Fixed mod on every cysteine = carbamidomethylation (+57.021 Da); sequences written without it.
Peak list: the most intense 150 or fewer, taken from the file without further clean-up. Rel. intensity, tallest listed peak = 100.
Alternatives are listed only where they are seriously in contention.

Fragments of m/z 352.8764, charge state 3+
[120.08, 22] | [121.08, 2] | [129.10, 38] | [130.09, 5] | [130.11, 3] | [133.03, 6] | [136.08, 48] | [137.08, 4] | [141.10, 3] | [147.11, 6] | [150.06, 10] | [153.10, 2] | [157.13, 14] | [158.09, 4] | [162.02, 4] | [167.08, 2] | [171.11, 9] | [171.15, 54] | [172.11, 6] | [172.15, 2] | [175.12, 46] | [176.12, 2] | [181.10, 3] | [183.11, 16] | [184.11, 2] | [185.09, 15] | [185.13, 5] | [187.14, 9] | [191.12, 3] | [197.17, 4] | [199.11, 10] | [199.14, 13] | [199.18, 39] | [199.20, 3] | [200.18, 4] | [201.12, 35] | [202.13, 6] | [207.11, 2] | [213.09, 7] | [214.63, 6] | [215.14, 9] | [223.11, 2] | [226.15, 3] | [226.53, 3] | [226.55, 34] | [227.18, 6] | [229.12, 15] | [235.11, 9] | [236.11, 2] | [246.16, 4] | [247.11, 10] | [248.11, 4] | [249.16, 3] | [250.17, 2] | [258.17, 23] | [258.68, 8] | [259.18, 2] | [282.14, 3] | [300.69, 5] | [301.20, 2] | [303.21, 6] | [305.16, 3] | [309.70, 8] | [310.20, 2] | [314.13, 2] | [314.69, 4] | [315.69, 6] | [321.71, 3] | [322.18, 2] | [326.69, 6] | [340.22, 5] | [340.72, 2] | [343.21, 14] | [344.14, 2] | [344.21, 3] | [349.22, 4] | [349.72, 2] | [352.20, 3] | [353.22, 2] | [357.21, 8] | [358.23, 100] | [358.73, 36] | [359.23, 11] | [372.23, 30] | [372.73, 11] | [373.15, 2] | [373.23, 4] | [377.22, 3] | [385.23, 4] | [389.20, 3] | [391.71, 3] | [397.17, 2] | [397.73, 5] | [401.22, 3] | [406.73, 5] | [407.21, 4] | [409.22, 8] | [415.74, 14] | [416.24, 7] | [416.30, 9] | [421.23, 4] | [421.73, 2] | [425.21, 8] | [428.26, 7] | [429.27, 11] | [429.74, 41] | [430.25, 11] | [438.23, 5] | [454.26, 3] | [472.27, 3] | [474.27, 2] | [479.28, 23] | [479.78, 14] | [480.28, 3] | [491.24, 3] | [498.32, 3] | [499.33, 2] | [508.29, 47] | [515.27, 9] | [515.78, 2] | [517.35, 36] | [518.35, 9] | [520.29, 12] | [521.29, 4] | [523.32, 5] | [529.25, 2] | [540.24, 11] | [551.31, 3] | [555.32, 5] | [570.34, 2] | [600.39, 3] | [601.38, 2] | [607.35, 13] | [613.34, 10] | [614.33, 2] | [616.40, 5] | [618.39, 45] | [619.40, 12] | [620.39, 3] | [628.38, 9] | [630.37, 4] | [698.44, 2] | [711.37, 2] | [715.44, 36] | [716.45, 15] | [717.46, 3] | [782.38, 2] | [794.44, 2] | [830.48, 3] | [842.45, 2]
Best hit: VVDIDLARR (99%)
Modifications: none
Formula: C45H81N15O14
Explained intensity: 23%
Backbone bonds with an ion: 6 of 8
Organism: Fervidobacterium pennivorans
Measured neutral mass: 1055.607 Da
Peak identities: 175.12 is y1; 258.17 is y4^2; 630.37 is y5; 315.69 is y5^2; 372.23 is y6^2; 429.74 is y7^2; 479.28 is y8^2; 199.14 is b2; 158.09 is y1-NH3; 385.23 is y3-NH3; 498.32 is y4-NH3; 613.34 is y5-NH3; 421.23 is y7-NH3^2; 171.15 is a2; 344.14 is int. DID; 172.15 is a2 iso1; 176.12 is y1 iso1; 258.68 is y4^2 iso1; 259.18 is y4^2 iso2; 372.73 is y6^2 iso1; 373.23 is y6^2 iso2; 421.73 is y7-NH3^2 iso1; 430.25 is y7^2 iso1; 479.78 is y8^2 iso1; 480.28 is y8^2 iso2

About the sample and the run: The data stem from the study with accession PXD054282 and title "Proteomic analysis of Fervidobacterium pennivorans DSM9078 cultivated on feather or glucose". The sample was taken from Fervidobacterium pennivorans DSM 9078. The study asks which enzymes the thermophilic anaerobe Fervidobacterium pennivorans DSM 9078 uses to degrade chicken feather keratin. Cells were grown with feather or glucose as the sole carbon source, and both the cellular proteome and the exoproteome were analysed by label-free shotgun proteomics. Experimental condition: strain: DSM 9078; genome: CP003260. Peptides were produced with trypsin as the protease. The instrument in this experiment was Orbitrap Exploris 480.